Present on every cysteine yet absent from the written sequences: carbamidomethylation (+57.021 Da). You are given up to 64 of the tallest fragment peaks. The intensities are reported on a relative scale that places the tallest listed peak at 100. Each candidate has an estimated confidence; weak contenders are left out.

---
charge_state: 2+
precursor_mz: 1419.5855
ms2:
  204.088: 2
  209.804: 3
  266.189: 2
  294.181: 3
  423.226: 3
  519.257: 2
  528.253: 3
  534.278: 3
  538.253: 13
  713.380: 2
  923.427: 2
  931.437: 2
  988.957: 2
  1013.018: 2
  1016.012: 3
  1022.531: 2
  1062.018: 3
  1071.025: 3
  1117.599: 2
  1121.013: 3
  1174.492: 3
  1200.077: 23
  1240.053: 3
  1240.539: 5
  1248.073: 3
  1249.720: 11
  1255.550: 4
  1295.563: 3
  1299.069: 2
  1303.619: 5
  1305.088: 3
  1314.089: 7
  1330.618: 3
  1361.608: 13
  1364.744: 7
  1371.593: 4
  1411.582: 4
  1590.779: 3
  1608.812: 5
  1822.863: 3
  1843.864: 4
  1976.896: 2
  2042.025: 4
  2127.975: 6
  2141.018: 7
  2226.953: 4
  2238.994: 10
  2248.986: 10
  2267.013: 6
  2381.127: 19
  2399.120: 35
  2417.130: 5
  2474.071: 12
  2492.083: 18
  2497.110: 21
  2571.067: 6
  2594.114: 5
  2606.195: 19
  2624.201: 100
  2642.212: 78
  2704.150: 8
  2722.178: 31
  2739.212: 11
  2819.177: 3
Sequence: ENPPVEDS[+79.9663]S[+79.9663]DEDDK[+4.0251]R[+6.0201]NQGNLYDK[+4.0251] (confidence 0.90)
PTMs: phosphorylation on S8, phosphorylation on S9, a SILAC label on K14, a heavy SILAC label on R15 and a SILAC label on K23 | Chemical formula: C102[13C]6H160[2H]8N32O53P2 | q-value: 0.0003 | Protein: Dolichyl-diphosphooligosaccharide--protein glycosyltransferase subunit STT3B (STT3B, Q8TCJ2)
Ions assigned: 2497.11 (y21-H3PO4) | 1249.72 (y10) | 1364.74 (y11) | 1608.81 (y13) | 1117.60 (y9) | 713.38 (y6) | 519.26 (b5-H2O)

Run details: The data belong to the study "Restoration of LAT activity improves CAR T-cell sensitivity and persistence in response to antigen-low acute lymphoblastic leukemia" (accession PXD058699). Organism of origin: Homo sapiens. Protein digestion was performed with trypsin. Instrument: Q Exactive HF-X. Where isotope peaks gave a fragment's charge, it was converted to its singly charged m/z.